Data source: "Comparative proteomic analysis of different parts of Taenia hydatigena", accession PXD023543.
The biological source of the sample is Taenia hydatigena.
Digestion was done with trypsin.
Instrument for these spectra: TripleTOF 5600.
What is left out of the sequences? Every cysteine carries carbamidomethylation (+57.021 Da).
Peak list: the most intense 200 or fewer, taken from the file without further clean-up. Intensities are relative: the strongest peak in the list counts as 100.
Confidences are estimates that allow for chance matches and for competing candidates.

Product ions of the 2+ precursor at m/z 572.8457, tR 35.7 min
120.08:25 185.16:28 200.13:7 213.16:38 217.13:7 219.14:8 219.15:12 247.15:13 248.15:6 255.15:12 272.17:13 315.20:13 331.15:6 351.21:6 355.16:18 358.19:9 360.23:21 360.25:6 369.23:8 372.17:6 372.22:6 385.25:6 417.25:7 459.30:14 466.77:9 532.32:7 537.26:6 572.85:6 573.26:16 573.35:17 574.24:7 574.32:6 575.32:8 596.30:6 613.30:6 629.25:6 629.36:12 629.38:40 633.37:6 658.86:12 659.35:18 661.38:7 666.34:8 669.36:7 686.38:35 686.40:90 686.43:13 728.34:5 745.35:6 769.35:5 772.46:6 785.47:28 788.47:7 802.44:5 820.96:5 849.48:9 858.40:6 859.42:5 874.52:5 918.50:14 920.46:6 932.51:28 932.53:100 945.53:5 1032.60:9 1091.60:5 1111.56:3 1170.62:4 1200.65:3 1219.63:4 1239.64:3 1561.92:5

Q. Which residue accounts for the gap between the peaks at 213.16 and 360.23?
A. The spacing of 147.07 matches phenylalanine (F), whose residue mass is 147.07.

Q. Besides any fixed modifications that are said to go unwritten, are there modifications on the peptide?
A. The answer is no.

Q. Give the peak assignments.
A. 120.08 immonium F; 185.16 a2; 213.16 b2; 255.15 y2-17; 272.17 y2; 315.20 y5^2+; 360.23 b3; 385.25 y3; 459.30 b4; 466.77 y8^2+; 532.32 y4; 629.38 y5; 669.36 y6-17; 686.40 y6; 785.47 y7; 932.53 y8

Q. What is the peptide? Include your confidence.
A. IVFVGPFIPR [high, 99%]